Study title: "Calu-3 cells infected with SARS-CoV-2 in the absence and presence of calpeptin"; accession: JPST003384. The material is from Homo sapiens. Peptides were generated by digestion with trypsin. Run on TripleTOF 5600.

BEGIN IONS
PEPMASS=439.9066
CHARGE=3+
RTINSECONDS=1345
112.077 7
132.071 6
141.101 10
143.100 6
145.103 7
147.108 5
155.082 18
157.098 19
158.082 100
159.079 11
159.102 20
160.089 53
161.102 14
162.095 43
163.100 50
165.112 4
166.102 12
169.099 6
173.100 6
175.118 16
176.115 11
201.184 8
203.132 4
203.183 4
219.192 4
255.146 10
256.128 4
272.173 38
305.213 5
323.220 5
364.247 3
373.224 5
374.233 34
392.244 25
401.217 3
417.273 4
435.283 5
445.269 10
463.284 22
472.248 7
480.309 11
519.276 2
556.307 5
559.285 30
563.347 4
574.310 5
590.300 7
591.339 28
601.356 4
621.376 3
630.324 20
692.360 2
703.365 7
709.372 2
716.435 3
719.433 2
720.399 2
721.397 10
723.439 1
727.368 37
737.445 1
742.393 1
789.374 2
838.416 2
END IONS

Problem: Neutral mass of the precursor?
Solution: 1316.698 Da, where the mass equals 3 times (m/z − 1.00728).

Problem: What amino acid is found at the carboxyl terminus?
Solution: Arginine, R.

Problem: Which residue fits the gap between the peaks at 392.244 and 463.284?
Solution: Taking the difference yields 71.040, in agreement with alanine (A), residue mass 71.037.

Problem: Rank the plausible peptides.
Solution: [iTRAQ8plex]-SAQPASAEPR 0.99

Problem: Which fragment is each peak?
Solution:
y_2: 272.173
y_7: 727.368
y_5: 559.285
b_3: 591.339
b_1: 392.244
b_2: 463.284
y_6: 630.324
y_1: 175.118
y_2-NH3: 255.146
b_2-H2O: 445.269
y_4: 472.248
cleaved tag: 305.213
a_2: 435.283
b_3-NH3: 574.310
PAS internal: 256.128
a_3: 563.347
y_3: 401.217
a_1: 364.247
y_7-H2O: 709.372
y_8-NH3: 838.416
b_5-NH3: 742.393

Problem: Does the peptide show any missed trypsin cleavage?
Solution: No, none.

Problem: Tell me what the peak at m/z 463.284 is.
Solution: The m/z 463.284 peak is b_2, meaning the first 2 residues (SA), charge 1+.

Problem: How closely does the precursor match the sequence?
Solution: Theoretical m/z 439.9070; mass error -0.9 ppm.